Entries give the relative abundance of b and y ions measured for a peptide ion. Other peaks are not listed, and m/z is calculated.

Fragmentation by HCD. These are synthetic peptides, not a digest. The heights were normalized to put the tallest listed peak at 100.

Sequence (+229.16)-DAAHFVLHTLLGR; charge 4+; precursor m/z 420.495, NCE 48
487.271 ... 100 (b3)
416.234 ... 65 (b2)
345.197 ... 57 (b1)
312.669 ... 54 (b4++)
175.119 ... 27 (y1)
624.330 ... 27 (b4)
458.309 ... 16 (y4)
232.140 ... 14 (y2)
559.356 ... 14 (y5)
386.203 ... 11 (b5++)
696.415 ... 3 (y6)
771.399 ... 3 (b5)

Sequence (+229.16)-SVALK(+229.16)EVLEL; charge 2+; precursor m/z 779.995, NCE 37
543.850 ... 100 (b6++)
593.384 ... 98 (b7++)
714.447 ... 68 (b9++)
649.926 ... 60 (b8++)
487.308 ... 28 (b3)
317.202 ... 27 (b1)
416.271 ... 23 (b2)
479.328 ... 22 (b5++)
600.392 ... 20 (b4)
1143.719 ... 14 (y8)
959.597 ... 9 (y6)
1242.787 ... 5 (y9)
1072.682 ... 4 (y7)
261.145 ... 3 (y2)
1086.692 ... 3 (b6)

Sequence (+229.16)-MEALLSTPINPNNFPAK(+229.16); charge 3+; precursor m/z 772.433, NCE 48
674.374 ... 100 (b4)
561.290 ... 95 (b3)
544.366 ... 83 (y3)
490.253 ... 55 (b2)
376.276 ... 50 (y1)
787.459 ... 31 (b5)
447.313 ... 27 (y2)
361.211 ... 17 (b1)
874.491 ... 13 (b6)
691.434 ... 10 (y4)
272.686 ... 6 (y3++)
913.522 ... 5 (y15++)
805.477 ... 3 (y5)
975.538 ... 3 (b7)
1016.573 ... 3 (y7)
919.520 ... 1 (y6)

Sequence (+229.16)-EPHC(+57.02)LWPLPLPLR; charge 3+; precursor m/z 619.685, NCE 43
377.181 ... 100 (b4++)
805.529 ... 91 (y7)
593.324 ... 82 (b3)
359.213 ... 77 (b1)
297.166 ... 69 (b3++)
595.393 ... 69 (y5)
175.119 ... 48 (y1)
385.256 ... 30 (y3)
456.266 ... 27 (b2)
753.355 ... 15 (b4)
433.723 ... 14 (b5++)
708.477 ... 12 (y6)
991.609 ... 10 (y8)
498.340 ... 7 (y4)
866.439 ... 7 (b5)
575.289 ... 5 (b7++)
288.203 ... 3 (y2)
1104.693 ... 3 (y9)
298.200 ... 2 (y5++)
526.763 ... 1 (b6++)

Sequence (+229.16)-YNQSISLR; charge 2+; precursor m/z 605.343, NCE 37
175.119 ... 100 (y1)
722.367 ... 75 (b4)
817.453 ... 51 (y7)
922.483 ... 51 (b6)
635.335 ... 38 (b3)
835.451 ... 36 (b5)
393.234 ... 26 (b1)
507.276 ... 22 (b2)
575.351 ... 15 (y5)
703.410 ... 13 (y6)
375.235 ... 11 (y3)
288.203 ... 10 (y2)
488.319 ... 8 (y4)
409.230 ... 5 (y7++)

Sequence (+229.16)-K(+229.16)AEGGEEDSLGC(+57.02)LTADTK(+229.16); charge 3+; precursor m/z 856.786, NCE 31
764.435 ... 100 (y5)
637.835 ... 99 (b8++)
846.419 ... 80 (b12++)
681.351 ... 78 (b9++)
477.323 ... 65 (y2)
663.387 ... 63 (y4)
737.893 ... 60 (b10++)
1094.571 ... 59 (y8)
766.404 ... 49 (b11++)
902.961 ... 49 (b13++)
592.350 ... 47 (y3)
877.519 ... 35 (y6)
953.485 ... 29 (b14++)
1046.517 ... 28 (b16++)
1037.550 ... 20 (y7)
1294.687 ... 19 (y10)
580.322 ... 16 (b7++)
376.276 ... 15 (y1)
1274.663 ... 15 (b8)
394.258 ... 12 (b3++)
515.800 ... 12 (b6++)
1361.695 ... 12 (b9)
989.004 ... 11 (b15++)
1474.779 ... 10 (b10)
1531.800 ... 7 (b11)
787.508 ... 5 (b3)
1030.593 ... 5 (b6)
1159.636 ... 5 (b7)
587.428 ... 4 (b1)
1097.041 ... 4 (b17++)
1409.714 ... 4 (y11)
294.218 ... 2 (b1++)
329.736 ... 2 (b2++)
382.721 ... 2 (y5++)
422.768 ... 2 (b4++)
451.279 ... 2 (b5++)
547.789 ... 2 (y8++)
658.465 ... 2 (b2)
844.529 ... 2 (b4)
901.551 ... 2 (b5)
1691.831 ... 2 (b12)
1781.843 ... 2 (y15)
439.263 ... 1 (y6++)
519.279 ... 1 (y7++)
604.331 ... 1 (y9++)
647.847 ... 1 (y10++)

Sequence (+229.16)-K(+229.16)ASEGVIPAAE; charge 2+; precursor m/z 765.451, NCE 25
572.361 ... 100 (b7++)
387.187 ... 78 (y4)
1143.714 ... 63 (b7)
691.924 ... 38 (b10++)
656.405 ... 33 (b9++)
515.818 ... 21 (b6++)
1030.630 ... 13 (b6)
500.271 ... 7 (y5)
620.887 ... 7 (b8++)
219.098 ... 5 (y2)
874.540 ... 3 (b4)
290.135 ... 2 (y3)
148.060 ... 1 (y1)
466.284 ... 1 (b5++)
587.428 ... 1 (b1)

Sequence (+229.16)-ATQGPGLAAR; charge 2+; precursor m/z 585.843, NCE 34
175.119 ... 100 (y1)
741.409 ... 96 (b6)
870.479 ... 78 (y9)
301.207 ... 60 (b1)
641.373 ... 55 (y7)
925.530 ... 52 (b8)
854.493 ... 50 (b7)
587.335 ... 44 (b4)
530.314 ... 29 (b3)
769.432 ... 24 (y8)
402.255 ... 22 (b2)
996.568 ... 22 (b9)
584.352 ... 18 (y6)